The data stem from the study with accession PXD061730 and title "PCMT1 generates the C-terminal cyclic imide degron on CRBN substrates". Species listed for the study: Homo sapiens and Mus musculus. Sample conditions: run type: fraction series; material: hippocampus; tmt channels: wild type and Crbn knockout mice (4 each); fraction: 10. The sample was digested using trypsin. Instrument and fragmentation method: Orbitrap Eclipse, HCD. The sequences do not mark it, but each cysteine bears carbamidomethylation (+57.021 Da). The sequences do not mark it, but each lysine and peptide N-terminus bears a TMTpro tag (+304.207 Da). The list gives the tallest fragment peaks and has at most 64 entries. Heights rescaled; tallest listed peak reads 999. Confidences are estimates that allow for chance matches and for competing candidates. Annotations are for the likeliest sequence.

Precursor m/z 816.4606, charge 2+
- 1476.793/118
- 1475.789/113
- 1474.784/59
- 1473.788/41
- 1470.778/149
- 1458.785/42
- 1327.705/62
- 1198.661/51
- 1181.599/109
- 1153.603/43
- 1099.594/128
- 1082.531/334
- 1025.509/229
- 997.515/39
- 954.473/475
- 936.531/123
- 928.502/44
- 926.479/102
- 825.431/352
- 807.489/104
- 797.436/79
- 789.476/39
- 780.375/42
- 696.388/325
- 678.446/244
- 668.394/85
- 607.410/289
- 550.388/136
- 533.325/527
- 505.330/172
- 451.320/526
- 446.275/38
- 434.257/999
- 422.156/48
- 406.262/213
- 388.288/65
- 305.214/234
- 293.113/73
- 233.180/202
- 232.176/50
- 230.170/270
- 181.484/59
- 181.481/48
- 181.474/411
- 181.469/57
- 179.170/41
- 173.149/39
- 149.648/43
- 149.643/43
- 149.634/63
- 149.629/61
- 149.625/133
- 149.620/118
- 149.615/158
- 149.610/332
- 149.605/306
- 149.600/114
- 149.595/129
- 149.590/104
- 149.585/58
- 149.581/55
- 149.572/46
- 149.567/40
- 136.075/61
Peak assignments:
136.075 Imm-Y
293.113 YE internal
305.214 cleaved tag
406.262 a1
422.156 YEE internal
434.257 b1
451.320 y1
505.330 a2
533.325 b2
550.388 y2
607.410 y3
668.394 a3
678.446 y4
696.388 b3
789.476 y5-H2O
797.436 a4
807.489 y5
825.431 b4
926.479 a5
936.531 y6
954.473 b5
997.515 a6
1025.509 b6
1082.531 b7
1099.594 y7
1153.603 a8
1181.599 b8
1198.661 y8
Candidate: EVYEEAGVK
Probability correct: 99%
Modifications: only the fixed ones | Formula: C61[13C]14H120N12[15N]4O23 | Calculated mass: 1630.9063 Da | Error: +0.2 ppm | Observed mass: 1630.907 Da